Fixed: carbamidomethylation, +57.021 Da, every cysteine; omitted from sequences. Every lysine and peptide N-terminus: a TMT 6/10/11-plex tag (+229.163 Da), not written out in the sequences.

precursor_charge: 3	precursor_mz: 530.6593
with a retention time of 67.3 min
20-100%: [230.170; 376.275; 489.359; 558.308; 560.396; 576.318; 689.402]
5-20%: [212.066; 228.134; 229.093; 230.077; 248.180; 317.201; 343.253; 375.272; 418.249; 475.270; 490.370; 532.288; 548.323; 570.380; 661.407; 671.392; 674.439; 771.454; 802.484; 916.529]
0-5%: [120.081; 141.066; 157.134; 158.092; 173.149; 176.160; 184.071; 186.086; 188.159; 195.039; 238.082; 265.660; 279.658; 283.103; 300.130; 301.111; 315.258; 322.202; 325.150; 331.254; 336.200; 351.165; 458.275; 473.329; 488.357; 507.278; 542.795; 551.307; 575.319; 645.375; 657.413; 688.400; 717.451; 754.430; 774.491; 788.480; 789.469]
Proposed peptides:
1. STGTLLNNAIK (99%)
Elemental formula: C64[13C]8H126N16[15N]2O21 | Calculated mass: 1588.9554 Da | Intensity explained: 77% | Source protein: Alpha-2-macroglobulin (A2M, Q7SIH1) | Taxon: Bos taurus | Precursor neutral mass: 1588.956 Da
Peak annotations: y1 376.275, y2 489.359, y3 560.396, y4 674.439, y5 788.480, b1 317.201, b2 418.249, b3 475.270, b4 576.318, b5 689.402, b6 802.484, b7 916.529, y4-NH3 657.413, y5-NH3 771.454, b4-H2O 558.308, b5-H2O 671.392, a4 548.323, a5 661.407, a6 774.491, NA-CO internal 158.092, NA internal 186.086, LN internal 228.134, NN internal 229.093, NNA internal 300.130, whole tag 230.170

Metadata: The biological source of the sample is Bos taurus. Conditions of this sample: strain: Holstein; material: blood plasma. The digestion used trypsin. Measured on Q Exactive Plus.